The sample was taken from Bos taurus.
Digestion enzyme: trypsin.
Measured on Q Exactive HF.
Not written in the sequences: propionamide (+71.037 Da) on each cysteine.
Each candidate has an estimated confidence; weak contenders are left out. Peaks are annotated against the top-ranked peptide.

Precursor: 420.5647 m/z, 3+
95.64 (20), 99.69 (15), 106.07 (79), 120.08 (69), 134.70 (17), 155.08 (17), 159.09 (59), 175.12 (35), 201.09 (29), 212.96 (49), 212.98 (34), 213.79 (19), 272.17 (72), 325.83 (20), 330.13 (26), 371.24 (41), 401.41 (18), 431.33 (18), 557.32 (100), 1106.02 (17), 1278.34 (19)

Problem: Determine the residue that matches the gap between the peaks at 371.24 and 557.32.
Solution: They sit 186.08 apart, and that matches tryptophan (W) (residue mass 186.08).

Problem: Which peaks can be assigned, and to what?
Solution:
* 175.12 = y1
* 272.17 = y2
* 371.24 = y3
* 557.32 = y4
* 201.09 = b2
* 330.13 = b3
* 120.08 = Imm-F
* 159.09 = Imm-W

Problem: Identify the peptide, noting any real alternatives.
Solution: AEELFLWVPR
Conf.: very strong
Next best: -